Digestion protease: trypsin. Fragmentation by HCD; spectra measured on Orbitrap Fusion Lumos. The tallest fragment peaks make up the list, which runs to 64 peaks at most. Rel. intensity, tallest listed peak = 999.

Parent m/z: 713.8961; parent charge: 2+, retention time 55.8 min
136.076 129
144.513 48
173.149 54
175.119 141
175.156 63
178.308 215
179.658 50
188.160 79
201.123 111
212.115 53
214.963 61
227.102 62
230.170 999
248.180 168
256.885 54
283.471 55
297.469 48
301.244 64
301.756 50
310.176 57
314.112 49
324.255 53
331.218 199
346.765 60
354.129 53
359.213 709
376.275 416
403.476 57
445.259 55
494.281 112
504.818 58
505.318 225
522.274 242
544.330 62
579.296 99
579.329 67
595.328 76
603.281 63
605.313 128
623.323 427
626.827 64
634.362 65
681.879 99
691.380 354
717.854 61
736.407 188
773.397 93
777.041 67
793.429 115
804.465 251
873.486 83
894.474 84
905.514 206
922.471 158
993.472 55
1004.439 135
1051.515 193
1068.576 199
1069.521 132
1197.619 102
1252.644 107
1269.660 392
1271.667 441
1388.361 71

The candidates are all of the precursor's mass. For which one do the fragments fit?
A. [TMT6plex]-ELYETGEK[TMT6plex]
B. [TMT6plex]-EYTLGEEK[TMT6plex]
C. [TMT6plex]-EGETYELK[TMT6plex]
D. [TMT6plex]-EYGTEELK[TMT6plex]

The answer is B. The b and y ion matches total 6 for A, 14 for B, 4 for C and 7 for D.

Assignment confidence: firm, 99%
Fragment matches:
mz,ion
136.076,imm Y
230.170,intact tag
331.218,a1
359.213,b1
376.275,y1
494.281,a2
505.318,y2
522.274,b2
595.328,a3
605.313,b3-H2O
623.323,b3
634.362,y3
691.380,y4
736.407,b4
793.429,b5
804.465,y5
894.474,a6
905.514,y6
922.471,b6
1051.515,b7
1068.576,y7